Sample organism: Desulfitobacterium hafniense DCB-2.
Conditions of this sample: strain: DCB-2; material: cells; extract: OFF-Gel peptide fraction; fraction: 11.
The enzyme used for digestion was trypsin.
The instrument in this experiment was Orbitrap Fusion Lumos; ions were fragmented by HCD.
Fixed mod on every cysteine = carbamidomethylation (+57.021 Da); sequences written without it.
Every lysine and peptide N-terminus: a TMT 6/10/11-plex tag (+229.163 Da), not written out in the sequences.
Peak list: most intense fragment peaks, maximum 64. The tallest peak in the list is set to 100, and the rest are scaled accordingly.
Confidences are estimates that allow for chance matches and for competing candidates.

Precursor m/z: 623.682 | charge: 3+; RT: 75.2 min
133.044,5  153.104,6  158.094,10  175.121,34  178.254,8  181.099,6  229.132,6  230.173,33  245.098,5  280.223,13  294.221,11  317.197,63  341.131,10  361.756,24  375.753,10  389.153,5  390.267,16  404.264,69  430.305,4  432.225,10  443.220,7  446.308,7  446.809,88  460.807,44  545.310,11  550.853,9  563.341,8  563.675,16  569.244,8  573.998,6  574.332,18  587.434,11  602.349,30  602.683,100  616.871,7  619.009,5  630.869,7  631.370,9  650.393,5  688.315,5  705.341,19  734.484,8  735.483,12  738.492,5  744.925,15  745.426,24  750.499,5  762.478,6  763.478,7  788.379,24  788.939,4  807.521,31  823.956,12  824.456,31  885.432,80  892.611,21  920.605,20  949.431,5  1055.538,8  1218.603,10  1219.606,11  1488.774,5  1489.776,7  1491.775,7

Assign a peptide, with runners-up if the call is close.
KYGIPM[Oxidation]CIDAAR
Estimated probability: 0.99

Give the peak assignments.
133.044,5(Imm-C(cam))  153.104,6(none)  158.094,10(y1-NH3)  175.121,34(y1)  178.254,8(none)  181.099,6(none)  229.132,6(y2-NH3)  230.173,33(whole tag)  245.098,5(none)  280.223,13(none)  294.221,11(b1++)  317.197,63(y3)  341.131,10(none)  361.756,24(none)  375.753,10(b2++)  389.153,5(int CID)  390.267,16(none)  404.264,69(b3++)  430.305,4(none)  432.225,10(y4)  443.220,7(none)  446.308,7(none)  446.809,88(none)  460.807,44(b4++)  545.310,11(y5)  550.853,9(none)  563.341,8(none)  563.675,16(none)  569.244,8(none)  573.998,6(none)  574.332,18(none)  587.434,11(b1)  602.349,30(precursor-CH4SO+++)  602.683,100(none)  616.871,7(none)  619.009,5(none)  630.869,7(none)  631.370,9(none)  650.393,5(none)  688.315,5(y6-NH3)  705.341,19(y6)  734.484,8(none)  735.483,12(none)  738.492,5(none)  744.925,15(none)  745.426,24(none)  750.499,5(b2)  762.478,6(none)  763.478,7(none)  788.379,24(y7-CH4SO)  788.939,4(none)  807.521,31(b3)  823.956,12(none)  824.456,31(none)  885.432,80(y8-CH4SO)  892.611,21(a4)  920.605,20(b4)  949.431,5(y8)  1055.538,8(y10-CH4SO)  1218.603,10(y11-CH4SO)  1219.606,11(y11-CH4SO iso1)  1488.774,5(none)  1489.776,7(none)  1491.775,7(none)

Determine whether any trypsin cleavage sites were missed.
The chain stayed uncut after K1, which makes 1.

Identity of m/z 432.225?
The m/z 432.225 peak is y4, meaning the last 4 residues (DAAR), charge 1+.

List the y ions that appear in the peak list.
y1, y3, y4, y5, y6 and y8.